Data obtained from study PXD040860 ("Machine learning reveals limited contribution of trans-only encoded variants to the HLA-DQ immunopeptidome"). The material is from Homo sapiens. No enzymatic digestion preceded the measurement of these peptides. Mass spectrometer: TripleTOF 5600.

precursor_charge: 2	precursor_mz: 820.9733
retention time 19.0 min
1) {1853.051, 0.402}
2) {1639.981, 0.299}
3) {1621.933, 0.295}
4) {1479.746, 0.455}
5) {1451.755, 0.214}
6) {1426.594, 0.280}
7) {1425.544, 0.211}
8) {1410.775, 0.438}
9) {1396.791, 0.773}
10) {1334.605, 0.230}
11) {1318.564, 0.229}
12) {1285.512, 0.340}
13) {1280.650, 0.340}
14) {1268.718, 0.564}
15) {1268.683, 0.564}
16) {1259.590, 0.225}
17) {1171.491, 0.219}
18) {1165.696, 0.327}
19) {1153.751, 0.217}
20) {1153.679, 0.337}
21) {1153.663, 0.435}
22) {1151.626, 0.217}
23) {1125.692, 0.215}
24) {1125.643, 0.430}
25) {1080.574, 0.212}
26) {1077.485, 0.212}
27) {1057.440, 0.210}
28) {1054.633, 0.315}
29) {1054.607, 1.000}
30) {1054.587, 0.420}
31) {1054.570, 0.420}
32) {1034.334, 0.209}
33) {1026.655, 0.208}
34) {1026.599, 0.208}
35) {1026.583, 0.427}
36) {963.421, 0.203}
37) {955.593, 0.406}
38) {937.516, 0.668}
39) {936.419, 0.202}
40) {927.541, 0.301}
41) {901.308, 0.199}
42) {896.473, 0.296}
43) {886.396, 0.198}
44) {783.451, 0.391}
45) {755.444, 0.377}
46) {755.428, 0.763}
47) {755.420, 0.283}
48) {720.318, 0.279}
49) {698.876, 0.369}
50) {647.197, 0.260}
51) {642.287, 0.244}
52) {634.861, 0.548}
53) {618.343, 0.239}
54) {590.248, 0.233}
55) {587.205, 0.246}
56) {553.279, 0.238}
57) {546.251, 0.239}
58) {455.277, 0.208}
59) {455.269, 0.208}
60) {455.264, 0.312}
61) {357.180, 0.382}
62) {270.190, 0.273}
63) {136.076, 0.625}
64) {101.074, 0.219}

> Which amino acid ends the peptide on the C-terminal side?
Leucine or isoleucine (L/I).

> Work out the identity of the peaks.
1054.607 -> b(10), 1396.791 -> b(13), 937.516 -> b(9)-18, 1268.683 -> b(12), 634.861 -> b(12)^2, 1153.663 -> b(11), 783.451 -> b(7), 357.180 -> DQI internal, 755.444 -> a(7), 698.876 -> b(13)^2, 755.420 -> b(14)^2, 270.190 -> b(2), 455.269 -> b(4), 1026.599 -> a(10)

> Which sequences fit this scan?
{"IRQGKEATAVVDQIL": "99%"}